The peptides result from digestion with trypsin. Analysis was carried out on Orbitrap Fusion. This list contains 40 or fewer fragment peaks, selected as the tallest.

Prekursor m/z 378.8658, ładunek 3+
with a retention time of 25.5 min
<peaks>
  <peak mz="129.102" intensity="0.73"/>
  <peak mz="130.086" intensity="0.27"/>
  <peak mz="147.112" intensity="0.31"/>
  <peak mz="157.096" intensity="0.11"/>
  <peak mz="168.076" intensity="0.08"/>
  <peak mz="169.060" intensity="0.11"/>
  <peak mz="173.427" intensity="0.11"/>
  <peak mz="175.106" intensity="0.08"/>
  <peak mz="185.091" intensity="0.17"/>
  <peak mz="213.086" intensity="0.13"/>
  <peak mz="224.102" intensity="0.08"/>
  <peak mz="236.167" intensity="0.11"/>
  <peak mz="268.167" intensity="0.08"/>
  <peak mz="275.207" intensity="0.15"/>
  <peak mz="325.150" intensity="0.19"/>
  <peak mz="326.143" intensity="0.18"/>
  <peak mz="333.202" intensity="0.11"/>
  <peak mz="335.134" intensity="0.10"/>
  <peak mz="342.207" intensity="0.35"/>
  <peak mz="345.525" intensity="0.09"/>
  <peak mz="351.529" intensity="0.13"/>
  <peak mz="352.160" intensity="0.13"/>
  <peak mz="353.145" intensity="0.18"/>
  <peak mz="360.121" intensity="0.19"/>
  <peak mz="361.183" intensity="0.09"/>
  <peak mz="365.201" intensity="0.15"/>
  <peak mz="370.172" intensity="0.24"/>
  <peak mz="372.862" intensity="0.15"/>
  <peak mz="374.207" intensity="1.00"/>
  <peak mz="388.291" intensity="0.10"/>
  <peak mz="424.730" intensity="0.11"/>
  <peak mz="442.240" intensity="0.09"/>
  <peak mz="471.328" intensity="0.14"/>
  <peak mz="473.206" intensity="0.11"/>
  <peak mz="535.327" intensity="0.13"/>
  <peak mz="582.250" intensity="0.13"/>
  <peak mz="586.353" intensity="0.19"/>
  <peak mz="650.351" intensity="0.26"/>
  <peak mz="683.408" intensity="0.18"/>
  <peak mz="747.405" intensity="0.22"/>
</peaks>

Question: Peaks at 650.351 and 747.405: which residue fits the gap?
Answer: Gap of 97.054 observed, consistent with residue mass 97.053 for proline (P).

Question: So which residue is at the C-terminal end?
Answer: Lysine, symbol K.

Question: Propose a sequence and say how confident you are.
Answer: QGTTPDM(ox)IKK, almost certain

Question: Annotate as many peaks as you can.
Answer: y1 at 147.112; y2 at 275.207; y3 at 388.291; y4 at 535.327; y4++ at 268.167; y5 at 650.351; y6 at 747.405; y6++ at 374.207; y7++ at 424.730; y1-H2O at 129.102; y1-NH3 at 130.086; y4-CH4SO at 471.328; y4-CH4SO++ at 236.167; y5-CH4SO at 586.353; y6-CH4SO at 683.408; y6-CH4SO++ at 342.207; y6-H2O++ at 365.201; b2-H2O at 168.076; b2-NH3 at 169.060; b4-H2O at 370.172; b6-H2O at 582.250; parent-H2O+++ at 372.862; PD-CO internal at 185.091; PD internal at 213.086; PDM(ox) internal at 360.121; PDM(ox)I internal at 473.206